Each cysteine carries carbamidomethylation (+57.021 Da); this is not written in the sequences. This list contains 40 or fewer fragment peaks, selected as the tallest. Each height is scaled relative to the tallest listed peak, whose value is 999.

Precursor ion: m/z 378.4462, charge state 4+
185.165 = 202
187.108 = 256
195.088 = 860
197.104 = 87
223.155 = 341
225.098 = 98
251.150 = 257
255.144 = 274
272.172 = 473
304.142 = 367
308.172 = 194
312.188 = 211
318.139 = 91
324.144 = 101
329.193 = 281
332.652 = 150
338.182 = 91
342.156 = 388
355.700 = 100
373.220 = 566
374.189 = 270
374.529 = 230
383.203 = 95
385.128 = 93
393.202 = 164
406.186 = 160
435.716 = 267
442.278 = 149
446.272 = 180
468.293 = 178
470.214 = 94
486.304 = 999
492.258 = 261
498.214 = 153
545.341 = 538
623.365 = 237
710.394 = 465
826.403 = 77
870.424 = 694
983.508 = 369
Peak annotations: 272.172 -> y2 +PR, 373.220 -> y3 +T, 486.304 -> y4 +L, 623.365 -> y5 +H, 312.188 -> y5++, 710.394 -> y6 +S, 355.700 -> y6++, 870.424 -> y7 +C, 435.716 -> y7++, 983.508 -> y8 +I, 492.258 -> y8++, 393.202 -> y10+++ +GH, 187.108 -> b2 +SV, 255.144 -> y2-NH3, 468.293 -> y4-H2O, 195.088 -> int(GH), 197.104 -> int(SH-CO), 223.155 -> int(HI-CO), 225.098 -> int(SH), 251.150 -> int(HI), 308.172 -> int(GHI), 338.182 -> int(SHL), 342.156 -> int(FGH), 385.128 -> int(CSH), 498.214 -> int(HICS)
Assignment: SVFGHICSHLTPR
Posterior probability: 99%
Elemental formula: C66H103N21O18S
Theoretical neutral mass: 1509.7511 Da
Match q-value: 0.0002
Taxon: Homo sapiens
Observed mass: 1509.756 Da

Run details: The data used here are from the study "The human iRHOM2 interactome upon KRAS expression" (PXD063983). The sample derives from Homo sapiens. Recorded for this sample: material: cells (anti-HA immunoprecipitate); genotype: HA-iRhom2 wild type; treatment: KRAS G12V expression; medium: DMEM high glucose with 10% FBS; extract: anti-HA pull-down, on-bead tryptic digest. The sample was digested using trypsin. Note that the data were acquired on Q Exactive with HCD fragmentation.